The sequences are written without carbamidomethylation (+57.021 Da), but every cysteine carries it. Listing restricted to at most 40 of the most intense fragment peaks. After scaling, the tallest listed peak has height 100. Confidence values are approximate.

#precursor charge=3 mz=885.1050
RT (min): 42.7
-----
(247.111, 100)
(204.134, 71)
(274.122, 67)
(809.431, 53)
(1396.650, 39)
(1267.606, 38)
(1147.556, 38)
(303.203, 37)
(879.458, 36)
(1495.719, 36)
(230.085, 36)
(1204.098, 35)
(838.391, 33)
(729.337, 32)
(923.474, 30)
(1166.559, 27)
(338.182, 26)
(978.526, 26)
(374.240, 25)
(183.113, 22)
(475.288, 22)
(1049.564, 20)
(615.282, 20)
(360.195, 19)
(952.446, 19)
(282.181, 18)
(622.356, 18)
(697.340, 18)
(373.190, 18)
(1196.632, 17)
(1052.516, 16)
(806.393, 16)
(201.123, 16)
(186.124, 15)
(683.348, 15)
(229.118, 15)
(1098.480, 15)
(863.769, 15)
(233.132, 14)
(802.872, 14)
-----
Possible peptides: {"VM[+15.9949]ISATHSRDDLDFAVEQFTAVGK": 0.99}
Molecular formula: C115H181N31O39S
Precursor mass error: +2.9 ppm
Explained intensity: 58%
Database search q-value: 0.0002
Ion assignments: [(204.134, "y2"), (303.203, "y3"), (374.240, "y4"), (475.288, "y5"), (622.356, "y6"), (879.458, "y8"), (978.526, "y9"), (1049.564, "y10"), (1196.632, "y11"), (1147.556, "y21^2"), (1204.098, "y22^2"), (247.111, "b2"), (360.195, "b3"), (615.282, "b11^2"), (729.337, "b13^2"), (802.872, "b14^2"), (838.391, "b15^2"), (952.446, "b17^2"), (186.124, "y2-18"), (183.113, "b2-64"), (863.769, "p-64^3"), (201.123, "int(IS)"), (229.118, "int(DL)")]

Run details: Sample conditions: organism: SEM1b microbial consortium (Ruminiclostridium thermocellum, Coprothermobacter proteolyticus, Methanothermobacter thermautotrophicus and others); material: cells from culture; medium: spruce cellulose medium; time: 23 h. Digestion was done with trypsin. These are HCD spectra acquired on Q Exactive.